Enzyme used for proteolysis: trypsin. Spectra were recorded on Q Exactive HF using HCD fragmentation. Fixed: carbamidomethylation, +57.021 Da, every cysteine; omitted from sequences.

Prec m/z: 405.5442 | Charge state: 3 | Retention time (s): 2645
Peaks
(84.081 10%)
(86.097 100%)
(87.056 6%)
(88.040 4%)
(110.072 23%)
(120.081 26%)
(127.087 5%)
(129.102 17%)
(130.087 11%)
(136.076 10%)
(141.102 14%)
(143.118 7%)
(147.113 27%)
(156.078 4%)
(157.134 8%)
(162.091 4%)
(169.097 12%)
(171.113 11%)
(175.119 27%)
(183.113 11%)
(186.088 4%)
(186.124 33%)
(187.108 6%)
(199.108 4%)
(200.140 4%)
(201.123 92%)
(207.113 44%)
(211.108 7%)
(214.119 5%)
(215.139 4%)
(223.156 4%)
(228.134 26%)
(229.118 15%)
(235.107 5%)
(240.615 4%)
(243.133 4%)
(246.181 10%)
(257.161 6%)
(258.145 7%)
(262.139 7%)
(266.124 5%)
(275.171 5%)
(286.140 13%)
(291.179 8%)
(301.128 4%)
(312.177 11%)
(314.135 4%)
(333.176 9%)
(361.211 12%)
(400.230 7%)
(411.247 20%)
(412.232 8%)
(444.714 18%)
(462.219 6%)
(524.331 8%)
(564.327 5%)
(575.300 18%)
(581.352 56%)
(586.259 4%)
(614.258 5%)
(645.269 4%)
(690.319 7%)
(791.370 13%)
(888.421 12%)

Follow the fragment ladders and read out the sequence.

The neutral mass of the precursor (m/z 405.5442, 3+) is 1213.611 Da.

y ladder, read from the C-terminal end, beginning with water plus a proton (19.018):
y1 147.113: +128.095 = K
y2 275.171: +128.058 = Q
y3 412.232: +137.061 = H
y4 575.300: +163.068 = Y
y5 690.319: +115.019 = D
y6 791.370: +101.051 = T
y7 888.421: +97.051 = P
Delta mass, final y ion to intact peptide (MH+): 326.20 = a gap that this step does not resolve

Reading, N- to C-terminus: {326.20}PTDYHQK (unresolved stretches are given as masses).

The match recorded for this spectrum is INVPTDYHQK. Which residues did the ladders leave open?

INV weighs 326.195, for the gap of 326.20.
The peptide's calculated mass is 1213.609 Da.

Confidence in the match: firm
Fragment annotation: 147.113 [y1], 275.171 [y2], 412.232 [y3], 575.300 [y4], 690.319 [y5], 791.370 [y6], 888.421 [y7], 444.714 [y7++], 228.134 [b2], 129.102 [y1-H2O], 130.087 [y1-NH3], 257.161 [y2-H2O], 258.145 [y2-NH3], 211.108 [b2-NH3], 462.219 [b8-NH3++], 200.140 [a2], 314.135 [internal PTD], 614.258 [internal PTDYH], 84.081 [Imm-K-NH3], 86.097 [Imm-L/I], 87.056 [Imm-N], 88.040 [Imm-D], 110.072 [Imm-H], 136.076 [Imm-Y]